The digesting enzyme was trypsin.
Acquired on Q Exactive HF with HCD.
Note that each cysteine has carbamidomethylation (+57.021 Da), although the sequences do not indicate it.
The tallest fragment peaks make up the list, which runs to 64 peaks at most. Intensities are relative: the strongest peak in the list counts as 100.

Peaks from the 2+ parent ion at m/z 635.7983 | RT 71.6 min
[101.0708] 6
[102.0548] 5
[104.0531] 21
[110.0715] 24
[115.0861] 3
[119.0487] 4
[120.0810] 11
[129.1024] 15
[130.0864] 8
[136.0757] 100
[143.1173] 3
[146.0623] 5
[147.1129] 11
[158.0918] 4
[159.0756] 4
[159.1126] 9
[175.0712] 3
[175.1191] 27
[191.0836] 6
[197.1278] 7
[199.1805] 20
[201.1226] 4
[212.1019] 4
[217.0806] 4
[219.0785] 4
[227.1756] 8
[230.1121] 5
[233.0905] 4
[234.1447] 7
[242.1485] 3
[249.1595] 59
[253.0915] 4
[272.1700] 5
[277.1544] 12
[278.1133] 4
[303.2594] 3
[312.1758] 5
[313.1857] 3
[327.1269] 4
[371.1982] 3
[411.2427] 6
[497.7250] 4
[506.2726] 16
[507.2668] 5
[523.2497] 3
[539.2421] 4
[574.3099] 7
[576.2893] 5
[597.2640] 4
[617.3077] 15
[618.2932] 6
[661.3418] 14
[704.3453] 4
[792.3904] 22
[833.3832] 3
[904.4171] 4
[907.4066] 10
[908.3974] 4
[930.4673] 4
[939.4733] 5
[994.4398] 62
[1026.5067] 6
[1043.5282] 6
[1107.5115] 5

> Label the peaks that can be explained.
- y1 +R, 175.12
- y2 +H, 312.18
- y3 +V, 411.24
- y4 +Y, 574.31
- y5 +S, 661.34
- y6 +M, 792.39
- y7 +D, 907.41
- y8 +S, 994.44
- y8 2+, 497.73
- y9 +L, 1107.51
- b2 +YL, 277.15
- y1-NH3, 158.09
- a2, 249.16
- int MS-CO, 191.08
- int LS, 201.12
- int MS, 219.08
- imm. M, 104.05
- imm. H, 110.07
- imm. Y, 136.08

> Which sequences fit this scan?
YLSDMSYVHR (prob. 99%)

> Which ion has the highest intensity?
What appears at m/z 136.0757 is imm. Y, namely the immonium ion of tyrosine.

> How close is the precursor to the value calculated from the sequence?
Theoretical m/z 635.7979; mass error +0.7 ppm.

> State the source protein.
Ephrin type-A receptor 4 (EPHA4, P54764), residues 736 to 745.

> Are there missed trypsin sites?
No missed sites.